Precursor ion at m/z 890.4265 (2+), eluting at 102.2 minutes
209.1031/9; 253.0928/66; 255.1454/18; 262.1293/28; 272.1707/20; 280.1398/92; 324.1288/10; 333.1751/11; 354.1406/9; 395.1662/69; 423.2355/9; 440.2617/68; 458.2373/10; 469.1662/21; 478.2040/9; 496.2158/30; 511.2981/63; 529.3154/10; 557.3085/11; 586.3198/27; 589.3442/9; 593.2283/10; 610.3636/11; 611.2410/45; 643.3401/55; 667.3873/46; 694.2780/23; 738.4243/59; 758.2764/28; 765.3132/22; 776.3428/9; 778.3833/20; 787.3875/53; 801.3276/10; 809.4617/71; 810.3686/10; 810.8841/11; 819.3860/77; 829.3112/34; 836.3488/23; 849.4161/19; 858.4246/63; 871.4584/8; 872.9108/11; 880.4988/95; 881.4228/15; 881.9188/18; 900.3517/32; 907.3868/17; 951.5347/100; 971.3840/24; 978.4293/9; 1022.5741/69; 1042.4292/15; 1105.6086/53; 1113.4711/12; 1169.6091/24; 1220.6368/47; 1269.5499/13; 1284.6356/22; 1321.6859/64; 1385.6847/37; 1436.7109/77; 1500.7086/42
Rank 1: AAHDTDM[+15.9949]AAAAAGVAPAPR
Chance of being right: 99%
Could also be: n/a
PTMs: oxidation on M7
Molecular formula: C73H118N24O26S
Calculated monoisotopic mass: 1778.8370 Da
Mass error: +0.8 ppm
Backbone bonds with an ion: 15 of 18
From protein: Guanine nucleotide-binding protein G(I)/G(S)/G(T) subunit beta-3b isoform X1 (gnb3b, A0AC58HXX6)
Organism: Danio rerio
Measured neutral mass: 1778.838 Da
Stretches of unproven order: P16-A17, P18-R19
Assigned peaks: {"951.5347": "y11+", "880.4988": "y10+", "280.1398": "b3+", "819.3860": "y17++", "1436.7109": "y16-CH4SO+", "809.4617": "y9+", "395.1662": "b4+", "1022.5741": "y12+", "440.2617": "y4+", "253.0928": "internal-HD", "1321.6859": "y15-CH4SO+", "511.2981": "y5+", "858.4246": "parent-CH4SO++", "738.4243": "y8+", "1105.6086": "y13-CH4SO+", "787.3875": "y17-CH4SO++", "1220.6368": "y14-CH4SO+", "667.3873": "y7+", "611.2410": "b6+", "1500.7086": "y16+", "1385.6847": "y15+", "829.3112": "b8+", "900.3517": "b9+", "496.2158": "b5+", "758.2764": "b7+", "262.1293": "b3-H2O+", "1169.6091": "y13+", "971.3840": "b10+", "694.2780": "b7-CH4SO+", "836.3488": "b9-CH4SO+", "1284.6356": "y14+", "765.3132": "b8-CH4SO+", "469.1662": "internal-HDTD", "272.1707": "y2+", "881.9188": "parent-NH3++", "255.1454": "y2-NH3+", "907.3868": "b10-CH4SO+", "1042.4292": "b11+", "881.4228": "parent-H2O++", "1269.5499": "b14+", "1113.4711": "b12+", "610.3636": "y6+", "593.2283": "b6-H2O+", "324.1288": "internal-AHD", "354.1406": "internal-HDT", "478.2040": "b5-H2O+", "209.1031": "internal-AH", "423.2355": "y4-NH3+", "978.4293": "b11-CH4SO+"}

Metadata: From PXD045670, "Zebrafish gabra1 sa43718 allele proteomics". Sample source (organism): Danio rerio. The sample: material: whole brain homogenate. Proteolytic enzyme: trypsin. The mass spectrometer was Q Exactive.